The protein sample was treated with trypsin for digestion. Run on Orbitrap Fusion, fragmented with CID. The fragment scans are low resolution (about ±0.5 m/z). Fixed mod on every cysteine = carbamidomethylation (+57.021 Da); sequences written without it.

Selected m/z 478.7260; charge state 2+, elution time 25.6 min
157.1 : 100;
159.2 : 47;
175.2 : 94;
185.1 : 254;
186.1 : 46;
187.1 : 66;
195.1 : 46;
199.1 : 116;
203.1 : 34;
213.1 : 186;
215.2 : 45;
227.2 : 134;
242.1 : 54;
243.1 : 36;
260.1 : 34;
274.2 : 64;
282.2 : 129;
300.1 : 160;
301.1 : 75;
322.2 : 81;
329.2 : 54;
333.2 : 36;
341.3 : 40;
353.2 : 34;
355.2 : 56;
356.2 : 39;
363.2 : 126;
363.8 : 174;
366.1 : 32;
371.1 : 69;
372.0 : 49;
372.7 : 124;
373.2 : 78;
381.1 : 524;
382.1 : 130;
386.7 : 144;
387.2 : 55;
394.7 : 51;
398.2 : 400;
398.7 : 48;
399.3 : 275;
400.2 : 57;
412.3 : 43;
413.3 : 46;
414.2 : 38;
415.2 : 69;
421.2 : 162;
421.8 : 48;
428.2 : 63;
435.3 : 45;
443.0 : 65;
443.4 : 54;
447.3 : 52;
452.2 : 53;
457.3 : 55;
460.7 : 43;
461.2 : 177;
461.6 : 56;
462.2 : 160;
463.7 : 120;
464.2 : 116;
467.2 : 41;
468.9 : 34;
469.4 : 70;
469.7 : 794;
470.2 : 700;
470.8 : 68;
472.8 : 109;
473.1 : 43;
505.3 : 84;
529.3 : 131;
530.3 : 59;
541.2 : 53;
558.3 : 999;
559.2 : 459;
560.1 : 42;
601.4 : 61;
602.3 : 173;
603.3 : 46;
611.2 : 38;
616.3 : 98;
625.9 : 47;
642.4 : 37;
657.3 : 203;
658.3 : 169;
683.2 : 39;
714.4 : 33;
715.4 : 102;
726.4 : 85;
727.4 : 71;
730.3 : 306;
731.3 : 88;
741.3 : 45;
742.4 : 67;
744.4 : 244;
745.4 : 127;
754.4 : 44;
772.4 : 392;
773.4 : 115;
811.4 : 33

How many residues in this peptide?
Length: 9 residues.

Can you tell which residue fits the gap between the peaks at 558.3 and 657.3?
Observed 99.0, residue mass 99.1, matched to valine (V).

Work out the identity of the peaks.
558.3 y5, 469.7 precursor-H2O^2, 381.1 b4-H2O, 398.2 y4, 185.1 a2, 744.4 y7, 657.3 y6, 213.1 b2, 421.2 y8^2, 300.1 b3, 382.1 b4-H2O 13C, 745.4 y7 13C, 372.7 y7^2, 726.4 y7-H2O, 187.1 y2-NH3, 195.1 b2-H2O

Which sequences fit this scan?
{"DPSVCPPGK": "firm"}